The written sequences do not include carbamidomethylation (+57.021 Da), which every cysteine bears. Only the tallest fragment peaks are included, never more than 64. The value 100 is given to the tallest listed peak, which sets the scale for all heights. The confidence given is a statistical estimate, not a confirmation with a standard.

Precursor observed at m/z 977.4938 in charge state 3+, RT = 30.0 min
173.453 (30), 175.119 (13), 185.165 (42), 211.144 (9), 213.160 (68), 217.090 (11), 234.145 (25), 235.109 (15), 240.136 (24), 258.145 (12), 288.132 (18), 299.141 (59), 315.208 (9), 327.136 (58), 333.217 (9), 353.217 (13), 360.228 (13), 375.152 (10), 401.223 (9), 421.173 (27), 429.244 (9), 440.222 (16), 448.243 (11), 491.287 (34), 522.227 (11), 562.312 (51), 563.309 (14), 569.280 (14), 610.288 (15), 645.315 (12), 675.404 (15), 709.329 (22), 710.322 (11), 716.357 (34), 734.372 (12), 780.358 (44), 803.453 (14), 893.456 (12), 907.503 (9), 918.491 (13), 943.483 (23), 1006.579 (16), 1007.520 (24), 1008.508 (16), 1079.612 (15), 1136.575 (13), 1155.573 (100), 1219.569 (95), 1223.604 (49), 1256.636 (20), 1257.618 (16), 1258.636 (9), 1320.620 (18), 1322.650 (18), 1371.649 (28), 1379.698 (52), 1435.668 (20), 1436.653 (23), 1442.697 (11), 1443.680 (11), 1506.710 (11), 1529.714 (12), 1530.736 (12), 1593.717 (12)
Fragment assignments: [(234.15, "y2"), (333.22, "y3"), (491.29, "y5"), (562.31, "y6"), (675.40, "y7"), (803.45, "y8"), (918.49, "y9"), (1136.58, "y10"), (1223.60, "y11"), (1322.65, "y12"), (1379.70, "y13"), (327.14, "b2"), (440.22, "b3"), (907.50, "b7"), (1006.58, "b8"), (315.21, "y3-H2O"), (1435.67, "b13-NH3"), (299.14, "a2"), (240.14, "internal GTV-H2O"), (258.15, "internal GTV")]
Call: YYIEKPIVQGGM[+15.9949]GVGVSW[+31.9898]DQLAGTVSK (0.90)
Chemical formula: C131H204N32O42S | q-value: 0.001 | Protein's organism: Fusobacterium nucleatum | Stretches of unproven order: E4-I7, Q9-V14, G23-T24, S26-K27

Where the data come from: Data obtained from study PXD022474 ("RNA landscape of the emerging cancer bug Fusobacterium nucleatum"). Sample organism: Fusobacterium nucleatum subsp. nucleatum ATCC 23726. The sample: strain: ATCC 23726. Proteolytic enzyme: trypsin. Fragmentation was carried out by HCD, with Orbitrap Fusion as the instrument.